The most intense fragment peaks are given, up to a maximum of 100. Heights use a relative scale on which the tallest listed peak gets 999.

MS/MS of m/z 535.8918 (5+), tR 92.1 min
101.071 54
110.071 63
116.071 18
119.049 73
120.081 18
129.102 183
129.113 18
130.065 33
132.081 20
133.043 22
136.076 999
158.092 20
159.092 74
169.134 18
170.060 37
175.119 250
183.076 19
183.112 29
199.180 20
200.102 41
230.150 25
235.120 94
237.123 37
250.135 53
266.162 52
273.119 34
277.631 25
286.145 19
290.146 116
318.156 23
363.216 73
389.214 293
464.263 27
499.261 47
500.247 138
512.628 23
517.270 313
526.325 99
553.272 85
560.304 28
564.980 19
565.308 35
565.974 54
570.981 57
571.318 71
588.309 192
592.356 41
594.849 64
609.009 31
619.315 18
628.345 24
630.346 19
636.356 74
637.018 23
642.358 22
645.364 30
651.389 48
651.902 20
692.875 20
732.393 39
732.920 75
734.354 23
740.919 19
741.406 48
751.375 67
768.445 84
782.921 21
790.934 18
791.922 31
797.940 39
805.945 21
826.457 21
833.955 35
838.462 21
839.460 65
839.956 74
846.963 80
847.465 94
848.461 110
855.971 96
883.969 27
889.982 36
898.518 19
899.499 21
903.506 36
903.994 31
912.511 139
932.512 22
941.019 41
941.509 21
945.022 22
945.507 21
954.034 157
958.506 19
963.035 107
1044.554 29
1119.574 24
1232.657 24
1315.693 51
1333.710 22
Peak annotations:
- y1+, 175.119
- y2+, 290.146
- y3+, 389.214
- y4+, 517.270
- y5+, 588.309
- y6+, 751.375
- b2+, 230.150
- b4+, 464.263
- b5+, 592.356
- b12++, 740.919
- b14++, 855.971
- b14+++, 570.981
- b15++, 912.511
- b16++, 963.035
- b16+++, 642.358
- y1-NH3+, 158.092
- y2-NH3+, 273.119
- y4-H2O+, 499.261
- y4-NH3+, 500.247
- y4-H2O++, 250.135
- y5-NH3++, 286.145
- b14-H2O++, 846.963
- b15-H2O++, 903.506
- b15-NH3++, 903.994
- b16-H2O++, 954.034
- internal-AQ, 200.102
- internal-PH, 235.120
- internal-HK, 266.162
- internal-PHK, 363.216
- immonium Q, 101.071
- immonium H, 110.071
- immonium F, 120.081
- immonium R, 129.113
- immonium Y, 136.076
- b14+++ iso1, 571.318
- b14-H2O++ iso1, 847.465
Match: KTPHKPFLLFRDETLTYAQVDR (confident)
Precursor mass error: -0.2 ppm
Explained intensity: 62%
Organism: Mus musculus
Precursor neutral mass: 2674.423 Da

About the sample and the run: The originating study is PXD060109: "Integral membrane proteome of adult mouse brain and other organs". The sample is from Mus musculus. Experimental condition: genotype: wild type; material: kidney; extract: integral membrane fraction (carbonate-extracted); time: adult. The protease used was trypsin.